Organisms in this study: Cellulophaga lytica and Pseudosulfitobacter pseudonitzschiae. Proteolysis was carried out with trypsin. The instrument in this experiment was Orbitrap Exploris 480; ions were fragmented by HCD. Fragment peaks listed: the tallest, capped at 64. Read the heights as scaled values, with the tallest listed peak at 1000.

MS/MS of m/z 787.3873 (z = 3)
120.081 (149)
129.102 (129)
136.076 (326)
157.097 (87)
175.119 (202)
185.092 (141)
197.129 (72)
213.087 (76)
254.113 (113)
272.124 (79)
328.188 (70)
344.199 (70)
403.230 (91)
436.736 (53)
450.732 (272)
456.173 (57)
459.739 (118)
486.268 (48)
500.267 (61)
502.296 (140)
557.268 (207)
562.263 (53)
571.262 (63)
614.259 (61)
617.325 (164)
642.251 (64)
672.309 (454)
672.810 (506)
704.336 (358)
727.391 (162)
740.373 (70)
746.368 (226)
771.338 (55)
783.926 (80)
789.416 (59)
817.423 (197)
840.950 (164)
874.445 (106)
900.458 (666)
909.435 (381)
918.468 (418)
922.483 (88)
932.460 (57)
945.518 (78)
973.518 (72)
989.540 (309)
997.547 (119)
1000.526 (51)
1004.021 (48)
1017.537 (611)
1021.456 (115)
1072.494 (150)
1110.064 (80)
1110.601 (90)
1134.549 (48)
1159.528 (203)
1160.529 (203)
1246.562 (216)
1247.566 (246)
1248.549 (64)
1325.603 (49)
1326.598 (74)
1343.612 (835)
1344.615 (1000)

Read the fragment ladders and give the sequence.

The precursor at m/z 787.3873, charge 3+, has a neutral mass of 2359.140 Da.

y series from the C-terminal end, starting value H2O + H+ (19.018):
y1 175.119: +156.101 = R
y3 403.230: +228.111 = a gap (could be D + L/I, or E + V, or M + P, in either order)
y4 502.296: +99.066 = V
y5 617.325: +115.029 = D
y6 746.368: +129.043 = E
y7 909.435: +163.067 = Y
y8 1072.494: +163.059 = Y
y9 1159.528: +87.034 = S
y10 1246.562: +87.034 = S
y11 1343.612: +97.050 = P
Subtract the last y ion from the whole peptide (MH+): 1016.54 = a gap, left open

b ladder, starting at 1.007 for a proton, read from the N-terminus:
b? 557.268: +556.261 = a gap, left open
b? 704.336: +147.068 = F
b? 817.423: +113.087 = L/I
b? 918.468: +101.045 = T
b? 1017.537: +99.069 = V

Reading, N- to C-terminus: {556.261}FLTVPSSYYEDV{228.111}R (unresolved stretches are given as masses). Read L as L or I.

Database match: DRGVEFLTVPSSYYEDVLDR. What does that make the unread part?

556.261: DRGVE, 556.261 by calculation
228.111: LD, 228.111 by calculation
The peptide's calculated mass is 2359.133 Da.

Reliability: confident
Assignments: 1344.615 y11 isotope; 1343.612 y11; 900.458 b8-H2O; 1017.537 b9; 672.810 y11++ isotope; 672.309 y11++; 918.468 b8; 909.435 y7; 704.336 b6; 136.076 Y immonium; 989.540 a9; 450.732 b8-H2O++; 1247.566 y10 isotope; 746.368 y6; 1246.562 y10; 557.268 b5; 1160.529 y9 isotope; 1159.528 y9; 175.119 y1; 817.423 b7; 617.325 y5; 1072.494 y8; 120.081 F immonium; 185.092 int. PS; 502.296 y4; 129.102 int. GV-CO; 459.739 b8++; 254.113 int. PSS-H2O; 403.230 y3; 157.097 int. GV; 272.124 int. PSS; 1326.598 y11-H2O isotope; 197.129 int. VP; 328.188 int. DVL; 571.262 y9-H2O++; 500.267 b9-H2O++; 1325.603 y11-H2O